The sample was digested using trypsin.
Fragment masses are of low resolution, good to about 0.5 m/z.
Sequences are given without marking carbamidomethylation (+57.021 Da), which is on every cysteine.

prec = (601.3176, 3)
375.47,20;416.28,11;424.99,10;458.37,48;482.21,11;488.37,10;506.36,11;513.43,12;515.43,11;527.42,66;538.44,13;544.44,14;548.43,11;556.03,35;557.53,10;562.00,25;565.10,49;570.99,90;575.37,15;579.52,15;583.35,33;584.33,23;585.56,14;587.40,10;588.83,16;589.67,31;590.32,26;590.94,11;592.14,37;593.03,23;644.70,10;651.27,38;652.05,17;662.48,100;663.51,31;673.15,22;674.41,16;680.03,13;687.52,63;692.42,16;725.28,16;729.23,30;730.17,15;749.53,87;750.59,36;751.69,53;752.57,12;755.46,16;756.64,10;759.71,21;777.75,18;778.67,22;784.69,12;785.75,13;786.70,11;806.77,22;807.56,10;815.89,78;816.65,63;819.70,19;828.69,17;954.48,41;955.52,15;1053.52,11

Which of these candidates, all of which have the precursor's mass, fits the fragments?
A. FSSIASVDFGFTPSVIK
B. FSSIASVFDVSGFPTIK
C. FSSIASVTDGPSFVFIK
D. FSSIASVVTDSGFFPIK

Chosen: B (FSSIASVFDVSGFPTIK). Count of matched b and y ions: 9 for A, 13 for B, 5 for C and 6 for D.

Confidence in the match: 0.99
Identified fragments: 375.47 y7++; 424.99 y8++; 458.37 y4+; 506.36 b5+; 527.42 b10++; 556.03 y10++; 562.00 b11-H2O++; 570.99 b11++; 575.37 b6-H2O+; 587.40 y5-H2O+; 662.48 y6+; 663.51 y6+ isotope; 673.15 b13++; 674.41 b7-H2O+; 692.42 b7+; 749.53 y7+; 750.59 y7+ isotope; 784.69 y15++; 828.69 b16++; 954.48 b9+; 955.52 b9+ isotope; 1053.52 b10+